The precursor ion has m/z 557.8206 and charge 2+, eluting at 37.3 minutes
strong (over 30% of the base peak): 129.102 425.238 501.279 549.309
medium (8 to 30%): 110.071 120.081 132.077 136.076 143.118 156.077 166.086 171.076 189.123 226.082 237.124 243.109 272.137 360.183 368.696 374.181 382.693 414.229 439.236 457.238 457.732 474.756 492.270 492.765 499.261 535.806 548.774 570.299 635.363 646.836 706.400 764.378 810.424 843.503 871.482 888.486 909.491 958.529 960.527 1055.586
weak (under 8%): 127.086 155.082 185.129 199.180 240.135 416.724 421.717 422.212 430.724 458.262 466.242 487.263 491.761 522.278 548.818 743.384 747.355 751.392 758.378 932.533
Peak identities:
  189.123 y2
  272.137 b2
  414.229 b7²⁺
  492.270 b9²⁺
  499.261 b4
  548.818 precursor-H2O²⁺
  549.309 precursor-NH3²⁺
  570.299 b5
  810.424 b7-NH3
  843.503 y8
  909.491 b8-NH3
  958.529 y9
Putative peptide: RDVQATRVGL
Match confidence: very high, 99%
Other possibilities: n/a
Theoretical neutral mass: 1113.6255 Da | Share of listed intensity explained: 25% | Protein: Chromosome transmission fidelity protein 18 homolog (CHTF18, Q8WVB6) | Protein's organism: Homo sapiens | Order not shown by the fragments: V3-Q4, T6-R7
Likely interfering peptide: NQKQQHLAF/2 at m/z 557.29, with y1 166.086, y2 237.124, b2 243.109, y4 487.263, y6 743.384, b6 764.378, y7 871.482

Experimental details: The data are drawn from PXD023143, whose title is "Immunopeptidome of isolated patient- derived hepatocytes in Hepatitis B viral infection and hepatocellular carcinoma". The biological source of the sample is Homo sapiens. Sample details: extract: HLA-I bound peptides (immunoprecipitation). Keep in mind that nobody digested this sample with a protease before measuring it. Spectra were recorded on Orbitrap Fusion Lumos using HCD fragmentation.